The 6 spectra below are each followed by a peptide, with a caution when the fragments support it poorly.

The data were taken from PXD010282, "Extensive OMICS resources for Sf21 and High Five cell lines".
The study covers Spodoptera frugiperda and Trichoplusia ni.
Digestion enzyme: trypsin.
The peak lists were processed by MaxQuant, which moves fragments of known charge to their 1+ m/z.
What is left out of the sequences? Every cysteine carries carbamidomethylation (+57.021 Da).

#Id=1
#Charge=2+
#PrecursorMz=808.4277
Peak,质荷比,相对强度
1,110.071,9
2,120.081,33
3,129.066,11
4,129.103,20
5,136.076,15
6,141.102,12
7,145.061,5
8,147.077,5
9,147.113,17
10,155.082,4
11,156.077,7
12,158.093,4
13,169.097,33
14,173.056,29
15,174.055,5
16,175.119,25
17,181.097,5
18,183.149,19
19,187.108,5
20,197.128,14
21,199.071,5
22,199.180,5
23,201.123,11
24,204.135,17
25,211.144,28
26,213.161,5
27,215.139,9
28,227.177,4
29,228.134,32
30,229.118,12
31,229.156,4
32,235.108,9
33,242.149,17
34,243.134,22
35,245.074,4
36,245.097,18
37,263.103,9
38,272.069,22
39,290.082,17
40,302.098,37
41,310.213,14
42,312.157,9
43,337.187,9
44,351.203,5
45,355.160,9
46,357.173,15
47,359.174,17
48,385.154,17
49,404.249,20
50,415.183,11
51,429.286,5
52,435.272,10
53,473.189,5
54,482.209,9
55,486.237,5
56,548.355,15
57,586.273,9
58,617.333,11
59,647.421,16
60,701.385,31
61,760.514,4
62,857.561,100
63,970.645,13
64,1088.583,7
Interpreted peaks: y1 (147.11), y2 (204.14), y4 (404.25), y10 (1088.58), b2 (173.06), b3 (302.10), b4 (415.18), y1-H2O (129.10), y2-NH3 (187.11), a2 (145.06)
Top candidate: GDEILDIEDLVTVGK (confidence 0.85)
Modifications: none | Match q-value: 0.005 | Observed mass: 1614.841 Da

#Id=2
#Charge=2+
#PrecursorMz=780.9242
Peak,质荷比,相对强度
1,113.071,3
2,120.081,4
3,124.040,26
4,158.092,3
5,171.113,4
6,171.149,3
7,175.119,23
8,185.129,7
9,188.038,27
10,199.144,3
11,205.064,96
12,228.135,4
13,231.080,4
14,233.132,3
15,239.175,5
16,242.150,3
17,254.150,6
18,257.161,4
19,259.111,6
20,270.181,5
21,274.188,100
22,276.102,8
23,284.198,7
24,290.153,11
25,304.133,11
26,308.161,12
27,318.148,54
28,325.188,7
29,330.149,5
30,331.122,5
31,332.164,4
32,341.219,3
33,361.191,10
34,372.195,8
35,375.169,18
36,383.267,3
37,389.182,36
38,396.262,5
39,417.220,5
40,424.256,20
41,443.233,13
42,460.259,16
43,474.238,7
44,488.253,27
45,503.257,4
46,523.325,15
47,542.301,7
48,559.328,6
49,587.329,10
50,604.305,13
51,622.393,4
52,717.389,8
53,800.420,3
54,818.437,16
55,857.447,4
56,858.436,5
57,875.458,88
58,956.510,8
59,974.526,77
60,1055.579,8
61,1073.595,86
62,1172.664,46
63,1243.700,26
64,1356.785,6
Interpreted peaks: -
Top candidate: no reliable match
Observed mass: 1559.834 Da

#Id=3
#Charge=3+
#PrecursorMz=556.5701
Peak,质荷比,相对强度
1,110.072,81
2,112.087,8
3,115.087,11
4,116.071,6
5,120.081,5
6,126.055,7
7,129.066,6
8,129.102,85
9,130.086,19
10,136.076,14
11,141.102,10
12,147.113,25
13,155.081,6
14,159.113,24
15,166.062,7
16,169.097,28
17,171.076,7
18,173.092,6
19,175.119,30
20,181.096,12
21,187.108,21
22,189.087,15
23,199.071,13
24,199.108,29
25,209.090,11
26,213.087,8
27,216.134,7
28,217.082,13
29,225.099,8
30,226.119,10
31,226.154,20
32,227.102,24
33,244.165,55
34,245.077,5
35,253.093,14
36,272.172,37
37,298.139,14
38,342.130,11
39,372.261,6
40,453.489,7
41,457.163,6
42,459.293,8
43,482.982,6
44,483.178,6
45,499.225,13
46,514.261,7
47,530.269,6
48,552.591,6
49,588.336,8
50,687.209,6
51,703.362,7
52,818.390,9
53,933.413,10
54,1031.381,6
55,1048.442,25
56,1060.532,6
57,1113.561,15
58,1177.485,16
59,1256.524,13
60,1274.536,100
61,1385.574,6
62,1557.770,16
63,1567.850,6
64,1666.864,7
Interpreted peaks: -
Top candidate: no reliable match
Observed mass: 1666.688 Da

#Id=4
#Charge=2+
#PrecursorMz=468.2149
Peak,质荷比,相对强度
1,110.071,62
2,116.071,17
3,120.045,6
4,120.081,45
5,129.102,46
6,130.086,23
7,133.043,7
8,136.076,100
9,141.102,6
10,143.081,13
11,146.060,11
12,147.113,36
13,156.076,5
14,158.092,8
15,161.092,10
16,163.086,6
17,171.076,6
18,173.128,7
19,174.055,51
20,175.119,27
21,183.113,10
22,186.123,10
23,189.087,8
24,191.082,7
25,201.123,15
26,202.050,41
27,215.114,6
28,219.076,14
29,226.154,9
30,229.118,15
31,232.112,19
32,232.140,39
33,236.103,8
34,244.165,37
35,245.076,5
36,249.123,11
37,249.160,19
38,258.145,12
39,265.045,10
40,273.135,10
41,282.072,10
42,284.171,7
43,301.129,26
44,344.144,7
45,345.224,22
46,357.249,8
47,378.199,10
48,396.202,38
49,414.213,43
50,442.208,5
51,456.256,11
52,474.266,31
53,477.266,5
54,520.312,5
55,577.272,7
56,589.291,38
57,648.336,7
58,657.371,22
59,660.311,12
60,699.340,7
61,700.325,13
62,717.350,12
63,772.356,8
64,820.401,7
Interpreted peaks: -
Top candidate: not identified
Observed mass: 934.415 Da

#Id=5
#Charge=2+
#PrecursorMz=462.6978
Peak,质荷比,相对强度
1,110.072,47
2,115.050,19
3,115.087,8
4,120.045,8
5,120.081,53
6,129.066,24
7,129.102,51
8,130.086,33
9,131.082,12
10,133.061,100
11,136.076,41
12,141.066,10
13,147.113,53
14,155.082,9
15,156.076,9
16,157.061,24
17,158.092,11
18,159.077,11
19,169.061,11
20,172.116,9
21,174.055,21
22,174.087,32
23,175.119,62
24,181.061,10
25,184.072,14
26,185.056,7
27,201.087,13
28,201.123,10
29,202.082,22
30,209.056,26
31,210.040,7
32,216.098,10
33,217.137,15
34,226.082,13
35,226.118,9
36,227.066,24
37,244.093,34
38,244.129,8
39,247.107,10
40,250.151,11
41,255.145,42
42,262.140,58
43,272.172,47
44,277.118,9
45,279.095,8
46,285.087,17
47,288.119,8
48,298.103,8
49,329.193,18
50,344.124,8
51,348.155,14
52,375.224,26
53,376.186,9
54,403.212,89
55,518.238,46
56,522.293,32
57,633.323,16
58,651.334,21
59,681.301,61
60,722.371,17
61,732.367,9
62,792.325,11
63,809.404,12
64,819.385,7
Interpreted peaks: y1 (175.12), y2 (272.17), y3 (403.21), y4 (518.24), y5 (681.30), b2 (244.09), y1-NH3 (158.09), y2-NH3 (255.15), b2-H2O (226.08), b2-NH3 (227.07), a2 (216.10), immonium Y (136.08)
Top candidate: DQYDMPR (confidence 0.90)
Modifications: none | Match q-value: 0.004 | Observed mass: 923.381 Da

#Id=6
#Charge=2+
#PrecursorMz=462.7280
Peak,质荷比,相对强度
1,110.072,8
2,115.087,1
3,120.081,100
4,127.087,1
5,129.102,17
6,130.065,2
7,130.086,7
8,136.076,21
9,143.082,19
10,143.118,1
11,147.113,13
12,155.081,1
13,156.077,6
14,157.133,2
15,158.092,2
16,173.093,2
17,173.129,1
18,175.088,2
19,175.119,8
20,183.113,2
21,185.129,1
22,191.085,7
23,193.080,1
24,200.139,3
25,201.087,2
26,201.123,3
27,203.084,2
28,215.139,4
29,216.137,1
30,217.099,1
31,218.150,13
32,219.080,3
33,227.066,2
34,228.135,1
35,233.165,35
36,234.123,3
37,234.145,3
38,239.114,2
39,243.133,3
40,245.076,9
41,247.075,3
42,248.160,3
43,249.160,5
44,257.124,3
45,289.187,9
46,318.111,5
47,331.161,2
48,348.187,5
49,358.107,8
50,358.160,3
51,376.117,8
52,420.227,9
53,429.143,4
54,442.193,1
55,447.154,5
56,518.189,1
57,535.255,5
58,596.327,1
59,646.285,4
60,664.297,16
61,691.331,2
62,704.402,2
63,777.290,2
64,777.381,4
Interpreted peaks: y1 (147.11), y2 (218.15), y3 (289.19), y4 (420.23), y5 (535.26), y6 (664.30), y7 (777.38), y1-H2O (129.10), y1-NH3 (130.09), y2-H2O (200.14), y2-NH3 (201.12), y6-H2O (646.29), a2 (233.17), int AA-CO (115.09), int AA (143.08), int MA (203.08), int IE-CO (215.14), int DM-CO (219.08), int ED-H2O (227.07), int IE (243.13), int ED (245.08), int DM (247.08), int DMA (318.11), int EDM-H2O (358.11), int IED (358.16), int EDM (376.12), int EDMA (447.15), immonium F (120.08)
Top candidate: FIEDMAAK (confidence 0.99)
Modifications: none | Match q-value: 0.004 | Observed mass: 923.441 Da